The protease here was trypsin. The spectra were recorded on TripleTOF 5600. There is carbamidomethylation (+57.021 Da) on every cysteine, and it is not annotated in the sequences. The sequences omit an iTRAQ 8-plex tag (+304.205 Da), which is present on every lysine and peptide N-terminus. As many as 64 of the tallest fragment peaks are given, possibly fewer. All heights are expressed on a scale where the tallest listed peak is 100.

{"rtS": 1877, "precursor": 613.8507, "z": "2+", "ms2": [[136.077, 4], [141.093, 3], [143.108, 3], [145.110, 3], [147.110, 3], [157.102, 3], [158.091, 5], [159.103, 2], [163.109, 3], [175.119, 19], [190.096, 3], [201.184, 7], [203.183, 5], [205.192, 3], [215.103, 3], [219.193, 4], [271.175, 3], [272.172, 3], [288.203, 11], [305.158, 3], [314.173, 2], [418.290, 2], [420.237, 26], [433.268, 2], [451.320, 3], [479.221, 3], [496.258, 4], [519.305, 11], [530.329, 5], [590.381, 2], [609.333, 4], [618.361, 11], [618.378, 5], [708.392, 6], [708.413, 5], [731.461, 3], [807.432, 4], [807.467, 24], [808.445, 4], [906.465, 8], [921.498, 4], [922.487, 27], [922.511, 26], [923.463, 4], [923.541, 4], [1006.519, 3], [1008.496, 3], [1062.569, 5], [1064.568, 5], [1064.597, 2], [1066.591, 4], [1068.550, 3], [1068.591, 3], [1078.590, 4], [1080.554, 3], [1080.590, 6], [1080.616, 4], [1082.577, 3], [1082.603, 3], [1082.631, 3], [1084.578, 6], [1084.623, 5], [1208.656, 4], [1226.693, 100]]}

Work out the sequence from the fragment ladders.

The precursor is at m/z 613.8507, its charge is 2+, and its neutral mass is 1225.687 Da.

y series (read from the C-terminus; start 19.018, water plus a proton):
y1 175.119: +156.101 = R
y 496.258: +321.139 = a stretch of undetermined residues
y 609.333: +113.075 = L/I
y 708.413: +99.080 = V
y 807.467: +99.054 = V
From the last y ion to the intact peptide (MH+): 419.23 = D with the terminal +304.21

b series from the N-terminal end, starting value H+ (1.007):
b1 420.237: +419.230 = D with the terminal +304.21
b2 519.305: +99.068 = V
b3 618.378: +99.073 = V
b4 731.461: +113.083 = L/I

So far the sequence reads DVVL<gap 321.139>R, with masses in place of the unread parts. Read L as L or I.

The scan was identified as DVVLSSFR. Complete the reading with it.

321.139: SSF, 321.132 by calculation
Calculated mass 1225.697 Da; observed 1225.687 Da.

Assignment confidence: 0.99
Annotation: 175.119: y1; 496.258: y4; 609.333: y5; 708.413: y6; 807.467: y7; 420.237: b1; 519.305: b2; 618.378: b3; 731.461: b4; 158.091: y1-NH3; 305.158: y2-NH3; 479.221: y4-NH3; 590.381: a3